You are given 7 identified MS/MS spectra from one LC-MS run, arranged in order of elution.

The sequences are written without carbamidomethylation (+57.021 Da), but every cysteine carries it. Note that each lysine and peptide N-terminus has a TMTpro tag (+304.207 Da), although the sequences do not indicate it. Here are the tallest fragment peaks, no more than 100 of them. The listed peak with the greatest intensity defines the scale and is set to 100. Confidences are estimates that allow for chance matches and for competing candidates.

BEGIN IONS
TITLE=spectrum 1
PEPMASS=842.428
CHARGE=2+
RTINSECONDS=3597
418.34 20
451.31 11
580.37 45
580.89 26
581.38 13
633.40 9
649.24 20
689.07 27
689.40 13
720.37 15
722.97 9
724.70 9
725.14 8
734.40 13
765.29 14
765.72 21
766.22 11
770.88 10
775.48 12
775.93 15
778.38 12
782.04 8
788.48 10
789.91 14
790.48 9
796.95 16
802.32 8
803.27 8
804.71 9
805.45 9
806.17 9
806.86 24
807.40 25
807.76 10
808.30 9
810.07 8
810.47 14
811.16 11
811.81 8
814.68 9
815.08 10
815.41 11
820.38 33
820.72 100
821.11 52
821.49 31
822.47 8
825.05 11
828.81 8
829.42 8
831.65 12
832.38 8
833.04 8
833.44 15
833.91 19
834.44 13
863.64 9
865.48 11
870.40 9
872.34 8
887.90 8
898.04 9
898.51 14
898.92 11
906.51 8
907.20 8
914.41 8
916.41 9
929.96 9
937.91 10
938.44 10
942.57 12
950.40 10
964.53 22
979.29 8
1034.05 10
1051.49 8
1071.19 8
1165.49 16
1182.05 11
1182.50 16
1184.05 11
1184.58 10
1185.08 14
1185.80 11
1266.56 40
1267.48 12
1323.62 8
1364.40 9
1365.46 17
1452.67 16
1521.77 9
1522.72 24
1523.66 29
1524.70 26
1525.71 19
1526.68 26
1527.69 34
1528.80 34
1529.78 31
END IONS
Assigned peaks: b1+ 418.34, b3+ 633.40, y7+ 720.37, b4+ 734.40, y8-NH3+ 802.32, p-H2O++ 833.44, b5+ 865.48, y9+ 950.40, b6+ 964.53, y10+ 1051.49, y11+ 1165.49, y12+ 1266.56, y12+ iso1 1267.48, b10+ 1323.62, b11+ 1452.67
Proposed peptides: {"LTNTMVCAGAEGR": "90%"}

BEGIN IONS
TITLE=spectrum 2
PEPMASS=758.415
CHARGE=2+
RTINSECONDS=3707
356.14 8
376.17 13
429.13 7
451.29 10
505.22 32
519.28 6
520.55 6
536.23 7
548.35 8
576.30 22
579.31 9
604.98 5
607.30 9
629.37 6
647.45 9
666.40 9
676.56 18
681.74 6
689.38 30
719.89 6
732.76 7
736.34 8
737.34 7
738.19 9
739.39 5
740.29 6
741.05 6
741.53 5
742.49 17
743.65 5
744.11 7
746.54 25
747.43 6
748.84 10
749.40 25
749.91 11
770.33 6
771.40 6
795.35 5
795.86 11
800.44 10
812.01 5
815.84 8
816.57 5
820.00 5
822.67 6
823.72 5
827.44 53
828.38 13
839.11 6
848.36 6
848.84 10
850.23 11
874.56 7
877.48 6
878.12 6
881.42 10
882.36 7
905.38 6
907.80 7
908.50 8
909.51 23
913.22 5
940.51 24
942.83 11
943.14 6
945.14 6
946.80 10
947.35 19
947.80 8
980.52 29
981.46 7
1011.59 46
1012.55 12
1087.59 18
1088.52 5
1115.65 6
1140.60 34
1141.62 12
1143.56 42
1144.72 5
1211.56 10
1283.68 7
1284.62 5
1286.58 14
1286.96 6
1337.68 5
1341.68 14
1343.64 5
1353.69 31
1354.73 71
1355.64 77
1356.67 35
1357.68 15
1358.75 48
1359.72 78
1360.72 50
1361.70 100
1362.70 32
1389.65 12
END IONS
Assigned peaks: y3-NH3+ 356.14, b1+ 376.17, b2+ 505.22, y4-NH3+ 519.28, y4+ 536.23, a3+ 548.35, b3+ 576.30, y5+ 607.30, b4+ 689.38, b5+ 746.54, b5+ iso1 747.43, p-H2O++ 749.40, y6+ 770.33, y7+ 827.44, y7+ iso1 828.38, b6+ 909.51, y8+ 940.51, b7+ 980.52, b7+ iso1 981.46, y9+ 1011.59, y9+ iso1 1012.55, a8+ 1115.65, y10+ 1140.60, y10+ iso1 1141.62, b8+ 1143.56, b8+ iso1 1144.72, b10+ 1341.68
Proposed peptides: {"AEAIGYAYPTR": "99%"}

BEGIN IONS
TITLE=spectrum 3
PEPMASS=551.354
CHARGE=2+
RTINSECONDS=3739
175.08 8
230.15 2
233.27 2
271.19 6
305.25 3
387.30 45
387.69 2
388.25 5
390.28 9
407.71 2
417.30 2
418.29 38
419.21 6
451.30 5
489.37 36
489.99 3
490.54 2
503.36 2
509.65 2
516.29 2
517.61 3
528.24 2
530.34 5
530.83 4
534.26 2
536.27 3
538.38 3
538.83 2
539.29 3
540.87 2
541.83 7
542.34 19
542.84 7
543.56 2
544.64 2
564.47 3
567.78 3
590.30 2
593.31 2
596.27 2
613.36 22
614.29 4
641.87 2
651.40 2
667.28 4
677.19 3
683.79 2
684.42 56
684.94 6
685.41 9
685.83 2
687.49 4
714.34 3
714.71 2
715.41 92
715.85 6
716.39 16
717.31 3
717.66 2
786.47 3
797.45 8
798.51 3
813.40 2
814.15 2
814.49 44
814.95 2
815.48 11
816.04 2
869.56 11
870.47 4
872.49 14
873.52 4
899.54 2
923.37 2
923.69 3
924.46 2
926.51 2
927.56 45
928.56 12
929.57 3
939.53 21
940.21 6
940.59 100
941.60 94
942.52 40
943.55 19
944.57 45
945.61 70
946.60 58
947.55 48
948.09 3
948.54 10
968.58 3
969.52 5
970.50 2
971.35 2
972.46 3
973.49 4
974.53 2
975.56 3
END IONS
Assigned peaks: y1+ 175.08, y2-NH3+ 271.19, y3+ 387.30, a1+ 390.28, b1+ 418.29, b1+ iso1 419.21, b2+ 489.37, y4+ 516.29, p-H2O++ 542.34, y5+ 613.36, y5+ iso1 614.29, y6+ 684.42, b4+ 715.41, b5+ 814.49, b6+ 927.56, b6+ iso1 928.56
Proposed peptides: {"IAPEVLR": "95%"}

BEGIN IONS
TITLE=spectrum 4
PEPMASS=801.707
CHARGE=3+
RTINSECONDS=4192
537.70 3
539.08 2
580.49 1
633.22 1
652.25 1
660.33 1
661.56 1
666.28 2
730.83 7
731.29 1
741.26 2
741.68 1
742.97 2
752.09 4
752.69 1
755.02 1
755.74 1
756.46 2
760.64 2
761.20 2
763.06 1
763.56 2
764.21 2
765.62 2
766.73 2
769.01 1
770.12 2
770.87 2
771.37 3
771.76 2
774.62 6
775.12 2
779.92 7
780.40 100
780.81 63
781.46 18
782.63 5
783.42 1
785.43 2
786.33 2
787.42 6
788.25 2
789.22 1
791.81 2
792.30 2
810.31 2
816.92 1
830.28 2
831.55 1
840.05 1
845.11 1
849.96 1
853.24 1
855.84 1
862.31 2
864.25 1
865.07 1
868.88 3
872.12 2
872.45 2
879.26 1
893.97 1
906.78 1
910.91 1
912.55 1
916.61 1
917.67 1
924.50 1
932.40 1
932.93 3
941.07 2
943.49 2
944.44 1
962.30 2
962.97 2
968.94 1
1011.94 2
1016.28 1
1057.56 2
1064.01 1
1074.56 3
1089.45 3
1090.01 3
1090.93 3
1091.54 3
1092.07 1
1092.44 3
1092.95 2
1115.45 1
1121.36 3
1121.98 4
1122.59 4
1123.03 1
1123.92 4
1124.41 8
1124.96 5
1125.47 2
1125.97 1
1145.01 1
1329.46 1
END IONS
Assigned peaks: y4+ 539.08, b8++ 666.28, b9++ 730.83, b4+ 774.62, b10++ 787.42, b11++ 868.88, b12++ 932.93, b6+ 1074.56
Proposed peptides: {"SREPWNPCELYQGM(+15.99)CR": "90%"}

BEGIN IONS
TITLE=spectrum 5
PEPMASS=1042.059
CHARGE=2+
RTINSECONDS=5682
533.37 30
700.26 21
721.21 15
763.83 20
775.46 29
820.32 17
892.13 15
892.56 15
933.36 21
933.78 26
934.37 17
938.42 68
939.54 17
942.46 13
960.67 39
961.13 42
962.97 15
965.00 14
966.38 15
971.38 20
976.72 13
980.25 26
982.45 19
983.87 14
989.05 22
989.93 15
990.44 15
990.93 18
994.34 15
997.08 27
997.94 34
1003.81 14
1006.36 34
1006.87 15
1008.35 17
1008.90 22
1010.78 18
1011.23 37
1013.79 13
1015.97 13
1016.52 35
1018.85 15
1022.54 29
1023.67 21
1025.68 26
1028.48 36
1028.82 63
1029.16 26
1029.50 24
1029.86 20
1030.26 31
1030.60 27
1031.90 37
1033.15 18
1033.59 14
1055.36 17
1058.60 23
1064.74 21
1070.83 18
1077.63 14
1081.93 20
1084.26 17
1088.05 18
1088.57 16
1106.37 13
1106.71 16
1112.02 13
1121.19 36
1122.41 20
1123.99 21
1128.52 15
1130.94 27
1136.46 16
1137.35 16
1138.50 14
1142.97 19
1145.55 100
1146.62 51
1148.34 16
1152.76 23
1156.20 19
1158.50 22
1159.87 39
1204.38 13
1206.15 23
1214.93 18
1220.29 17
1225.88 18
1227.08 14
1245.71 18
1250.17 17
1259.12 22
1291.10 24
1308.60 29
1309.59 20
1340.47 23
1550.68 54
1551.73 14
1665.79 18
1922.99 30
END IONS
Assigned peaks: b2+ 533.37, y6+ 700.26, b4+ 775.46, b5+ 938.42, b5+ iso1 939.54, y10-NH3+ 1128.52, y10+ 1145.55, y10+ iso1 1146.62, y11+ 1308.60, y11+ iso1 1309.59, y13+ 1550.68, y13+ iso1 1551.73, y14+ 1665.79
Proposed peptides: {"LDELYPQGYPESVIR": "90%"}

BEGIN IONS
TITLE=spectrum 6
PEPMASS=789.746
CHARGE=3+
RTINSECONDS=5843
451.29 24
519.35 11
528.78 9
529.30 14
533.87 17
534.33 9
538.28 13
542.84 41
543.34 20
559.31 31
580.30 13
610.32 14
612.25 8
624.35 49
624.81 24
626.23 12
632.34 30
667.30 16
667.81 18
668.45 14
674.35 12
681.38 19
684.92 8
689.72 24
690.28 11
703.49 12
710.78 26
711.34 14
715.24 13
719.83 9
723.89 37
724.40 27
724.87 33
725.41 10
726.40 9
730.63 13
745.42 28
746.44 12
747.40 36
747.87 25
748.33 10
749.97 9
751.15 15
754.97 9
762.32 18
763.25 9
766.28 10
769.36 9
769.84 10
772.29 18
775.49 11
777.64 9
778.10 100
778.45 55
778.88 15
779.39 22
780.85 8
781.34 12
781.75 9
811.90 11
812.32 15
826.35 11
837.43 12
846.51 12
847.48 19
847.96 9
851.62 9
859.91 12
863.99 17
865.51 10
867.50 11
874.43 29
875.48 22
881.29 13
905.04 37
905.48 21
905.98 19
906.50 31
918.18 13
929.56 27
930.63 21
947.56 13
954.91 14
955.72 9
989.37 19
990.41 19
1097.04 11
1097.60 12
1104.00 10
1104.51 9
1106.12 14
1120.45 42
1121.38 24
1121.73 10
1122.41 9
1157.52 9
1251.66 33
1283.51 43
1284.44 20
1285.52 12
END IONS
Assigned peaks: b2+ 519.35, b7++ 542.84, y5+ 559.31, b8++ 624.35, b3+ 632.34, y6+ 674.35, y12++ 710.78, y7+ or b4+ 745.42, b10++ 747.40, b11++ or y14++ 811.90, b5+ 846.51, b12++ 847.48, y8+ 874.43, b13++ 905.04, b6-H2O+ 929.56, b6-H2O+ iso1 930.63, b6+ 947.56, y9+ 989.37, b17++ 1097.04, y10+ 1120.45, y10+ iso1 1121.38, y11+ 1283.51, y11+ iso1 1284.44
Proposed peptides: {"TILLTTHYMDEADVLGDR": "99%"}

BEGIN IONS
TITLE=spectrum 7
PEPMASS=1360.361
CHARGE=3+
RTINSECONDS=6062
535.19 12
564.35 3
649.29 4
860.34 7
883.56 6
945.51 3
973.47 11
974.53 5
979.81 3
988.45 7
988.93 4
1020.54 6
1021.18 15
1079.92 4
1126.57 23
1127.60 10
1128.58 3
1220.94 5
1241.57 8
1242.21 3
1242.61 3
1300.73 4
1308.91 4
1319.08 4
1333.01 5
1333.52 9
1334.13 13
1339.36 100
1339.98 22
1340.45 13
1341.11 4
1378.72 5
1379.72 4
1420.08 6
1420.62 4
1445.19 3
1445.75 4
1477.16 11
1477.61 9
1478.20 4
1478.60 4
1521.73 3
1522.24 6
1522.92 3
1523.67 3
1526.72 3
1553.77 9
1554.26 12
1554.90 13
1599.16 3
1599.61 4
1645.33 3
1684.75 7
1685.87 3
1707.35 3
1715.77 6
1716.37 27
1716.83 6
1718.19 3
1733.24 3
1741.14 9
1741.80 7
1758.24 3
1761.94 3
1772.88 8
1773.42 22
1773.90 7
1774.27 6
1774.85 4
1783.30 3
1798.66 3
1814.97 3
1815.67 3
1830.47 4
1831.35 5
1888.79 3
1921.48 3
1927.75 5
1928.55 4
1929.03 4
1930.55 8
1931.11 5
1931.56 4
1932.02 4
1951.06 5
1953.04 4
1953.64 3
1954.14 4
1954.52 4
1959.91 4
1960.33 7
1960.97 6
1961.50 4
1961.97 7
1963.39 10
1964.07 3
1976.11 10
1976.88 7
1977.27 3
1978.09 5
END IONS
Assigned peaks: b2+ 535.19, y2+ 564.35, b3+ 649.29, b5+ 860.34, y5+ 883.56, b6+ 973.47, b6+ iso1 974.53, b15++ 988.45, y7+ 1126.57, y7+ iso1 1127.60, y8+ 1241.57, b19++ 1242.21, y9+ 1378.72, b23++ 1477.16, y24++ 1554.26, b27++ 1684.75, y27++ 1716.37, b28++ 1758.24, b13+ 1761.94, y28++ 1772.88, b29++ 1814.97, y29++ 1830.47, b15+ 1976.11
Proposed peptides: {"DDNPNLPPLVRPEVDVM(+15.99)CTAFHDNEATFLK": "99%"}

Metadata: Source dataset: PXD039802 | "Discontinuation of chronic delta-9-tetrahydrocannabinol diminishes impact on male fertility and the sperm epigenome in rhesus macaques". Material from Macaca mulatta was analysed. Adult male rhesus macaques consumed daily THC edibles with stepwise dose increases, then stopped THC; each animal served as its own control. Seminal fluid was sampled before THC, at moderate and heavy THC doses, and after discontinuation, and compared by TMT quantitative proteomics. Conditions of this sample: run type: fraction series; material: seminal fluid; mixed conditions: pre-THC, moderate THC, heavy THC and post-discontinuation samples plus pooled reference. enzyme=trypsin. The spectra were recorded on Orbitrap Fusion. Fragment m/z values are accurate only to about 0.5.